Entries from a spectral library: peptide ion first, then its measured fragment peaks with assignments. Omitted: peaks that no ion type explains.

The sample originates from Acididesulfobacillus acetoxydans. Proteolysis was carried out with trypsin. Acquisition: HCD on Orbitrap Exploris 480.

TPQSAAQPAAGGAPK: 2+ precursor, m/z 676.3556
101.072: 31 immonium Q / 129.103: 5 y1-18 / 171.114: 19 a2 / 198.089: 3 int. QS-18 / 199.109: 16 b2 / 200.106: 3 int. AQ / 216.100: 4 int. QS / 226.120: 18 int. PQ / 226.156: 6 y2-18 / 244.167: 38 y2
287.138: 4 int. QSA / 309.159: 6 b3-18 / 313.152: 10 int. PQS / 315.205: 5 y3 / 327.169: 7 b3 / 354.179: 3 int. PAAGG / 358.175: 5 int. QSAA / 372.230: 3 y4 / 384.190: 4 int. PQSA / 396.191: 6 b4-18
414.202: 12 b4 / 425.217: 14 int. PAAGGA / 429.247: 14 y5 / 455.229: 4 int. PQSAA / 457.243: 5 a5 / 467.228: 12 b5-18 / 485.238: 10 b5 / 500.285: 8 y6 / 538.265: 6 b6-18 / 556.275: 11 b6
568.299: 15 y13-18(2+) / 571.323: 4 y7 / 583.288: 8 int. PQSAAQ / 616.827: 7 y14-18(2+) / 617.322: 13 y14-17(2+) / 625.831: 39 y14(2+) / 666.327: 6 b7-18 / 667.344: 18 precursor-18(2+) / 668.376: 100 y8 / 684.333: 14 b7
779.410: 13 y9-17 / 796.435: 18 y9 / 867.473: 47 y10 / 938.511: 30 y11 / 1007.525: 5 y12-18 / 1025.543: 60 y12 / 1136.584: 11 y13-17 / 1153.602: 20 y13
How sure: 0.99